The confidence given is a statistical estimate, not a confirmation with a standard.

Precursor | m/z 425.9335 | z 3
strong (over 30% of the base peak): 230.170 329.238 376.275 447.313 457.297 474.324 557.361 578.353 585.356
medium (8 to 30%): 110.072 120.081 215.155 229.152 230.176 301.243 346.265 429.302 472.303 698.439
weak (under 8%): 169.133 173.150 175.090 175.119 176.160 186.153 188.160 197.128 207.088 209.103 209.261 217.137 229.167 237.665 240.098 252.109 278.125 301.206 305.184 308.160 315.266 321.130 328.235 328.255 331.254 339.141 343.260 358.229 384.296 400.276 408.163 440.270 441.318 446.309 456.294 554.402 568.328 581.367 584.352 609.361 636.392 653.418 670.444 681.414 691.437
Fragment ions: 376.275 (y1 +K(+229.16)), 447.313 (y2 +A), 578.353 (y3 +M), 691.437 (y4 +L), 329.238 (b1 +(+229.16)-V), 457.297 (b2 +Q), 585.356 (b3 +Q), 698.439 (b4 +L), 440.270 (b2-NH3), 568.328 (b3-NH3), 681.414 (b4-NH3), 301.243 (a1), 429.302 (a2), 557.361 (a3), 670.444 (a4), 230.170 (whole tag)
Potential peptides:
#1 (+229.16)-VQQLMAK(+229.16), 99%
Mods: a TMT 6/10/11-plex tag on the N-terminus and a TMT 6/10/11-plex tag on K7
Elemental formula: C51[13C]8H104N12[15N]2O14S
Monoisotopic mass: 1274.7786 Da
Error: +0.0 ppm
Matched intensity: 68%
Bond coverage: 6 of 6
Source protein: Eukaryotic translation initiation factor 4 gamma 1 (EIF4G1, Q04637)
Protein positions: 1020-1026
Taxon: Homo sapiens
Precursor neutral mass: 1274.779 Da
Order not shown by the fragments: none

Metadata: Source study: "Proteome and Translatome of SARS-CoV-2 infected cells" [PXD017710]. Source organism: Homo sapiens. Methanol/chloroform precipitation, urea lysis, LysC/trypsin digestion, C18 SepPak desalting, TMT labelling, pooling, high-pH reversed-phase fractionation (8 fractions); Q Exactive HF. Experimental condition: run type: fraction series; material: cells; fraction: 7. Protein cleavage by trypsin. The mass spectrometer used was Q Exactive HF, with HCD as the fragmentation method.